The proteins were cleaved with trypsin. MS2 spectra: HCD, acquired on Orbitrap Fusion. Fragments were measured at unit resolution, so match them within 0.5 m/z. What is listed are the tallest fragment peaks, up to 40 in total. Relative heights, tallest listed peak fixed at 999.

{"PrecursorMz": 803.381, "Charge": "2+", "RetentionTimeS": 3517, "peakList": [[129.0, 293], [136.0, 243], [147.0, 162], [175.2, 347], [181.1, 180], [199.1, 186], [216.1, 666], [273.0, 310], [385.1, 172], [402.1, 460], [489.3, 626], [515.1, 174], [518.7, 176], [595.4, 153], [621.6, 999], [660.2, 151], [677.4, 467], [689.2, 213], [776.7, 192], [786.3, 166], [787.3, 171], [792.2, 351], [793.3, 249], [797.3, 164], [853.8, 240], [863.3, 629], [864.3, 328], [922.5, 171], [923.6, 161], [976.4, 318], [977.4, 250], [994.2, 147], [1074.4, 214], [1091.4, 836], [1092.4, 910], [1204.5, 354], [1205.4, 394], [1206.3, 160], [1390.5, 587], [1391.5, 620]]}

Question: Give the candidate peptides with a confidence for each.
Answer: SQGEIDIADSQTWR
Est. probability: 99%

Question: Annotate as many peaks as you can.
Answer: 1091.4 is y9, 216.1 is b2, 863.3 is y7, 1391.5 is y12 isotope, 1390.5 is y12, 677.4 is y5, 402.1 is b4, 1204.5 is y10, 792.2 is y6, 175.2 is y1, 864.3 is y7 isotope, 976.4 is y8, 273.0 is b3, 977.4 is y8 isotope, 1074.4 is y9-NH3, 199.1 is b2-NH3, 515.1 is b5, 385.1 is b4-NH3, 786.3 is a8, 797.3 is b8-NH3, 660.2 is y5-NH3

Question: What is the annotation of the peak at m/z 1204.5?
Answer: It is y10 at m/z 1204.5: the last 10 residues (IDIADSQTWR), charge 1+.

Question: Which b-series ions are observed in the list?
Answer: b2, b3, b4 and b5.

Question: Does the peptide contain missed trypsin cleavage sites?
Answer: Count: 0.

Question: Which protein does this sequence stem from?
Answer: tRNA wybutosine-synthesizing protein 2 homolog (trmt12.L, A0A1L8F6S2), residues 336 to 349.